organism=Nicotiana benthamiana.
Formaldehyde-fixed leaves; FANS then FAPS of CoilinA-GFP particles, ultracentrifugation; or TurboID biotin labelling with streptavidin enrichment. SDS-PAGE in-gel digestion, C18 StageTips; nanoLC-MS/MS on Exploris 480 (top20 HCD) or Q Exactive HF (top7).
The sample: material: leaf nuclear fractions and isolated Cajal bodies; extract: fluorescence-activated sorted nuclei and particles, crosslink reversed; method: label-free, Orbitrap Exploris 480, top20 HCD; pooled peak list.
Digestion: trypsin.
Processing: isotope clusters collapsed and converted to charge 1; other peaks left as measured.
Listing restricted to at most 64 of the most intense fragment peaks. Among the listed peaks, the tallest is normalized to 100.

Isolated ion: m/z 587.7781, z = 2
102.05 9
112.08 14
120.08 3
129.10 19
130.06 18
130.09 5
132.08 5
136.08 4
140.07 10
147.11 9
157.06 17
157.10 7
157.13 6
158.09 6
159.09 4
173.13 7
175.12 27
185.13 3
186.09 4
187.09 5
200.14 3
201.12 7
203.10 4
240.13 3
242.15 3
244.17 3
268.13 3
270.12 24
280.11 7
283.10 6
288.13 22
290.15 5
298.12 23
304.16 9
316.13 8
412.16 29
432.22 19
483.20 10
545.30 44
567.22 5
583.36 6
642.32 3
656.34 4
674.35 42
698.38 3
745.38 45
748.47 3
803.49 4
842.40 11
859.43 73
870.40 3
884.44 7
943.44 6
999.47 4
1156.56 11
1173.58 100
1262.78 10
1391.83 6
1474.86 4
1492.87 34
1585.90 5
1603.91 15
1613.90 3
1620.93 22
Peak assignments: 102.05 is a1 | 158.09 is y1-NH3 | 159.09 is imm. W | 175.12 is y1 | 186.09 is int NA | 242.15 is int LQ | 288.13 is a2 | 298.12 is b2-H2O | 304.16 is y2 | 316.13 is b2 | 412.16 is b3-H2O | 432.22 is y3 | 483.20 is b4-H2O | 545.30 is y4 | 656.34 is y5-H2O | 674.35 is y5 | 745.38 is y6 | 842.40 is y7-NH3 | 859.43 is y7
ID: EWNAELQER, 0.99
Elemental formula: C50H75N15O18; Neutral mass: 1173.542 Da; Stretches of unproven order: E1-W2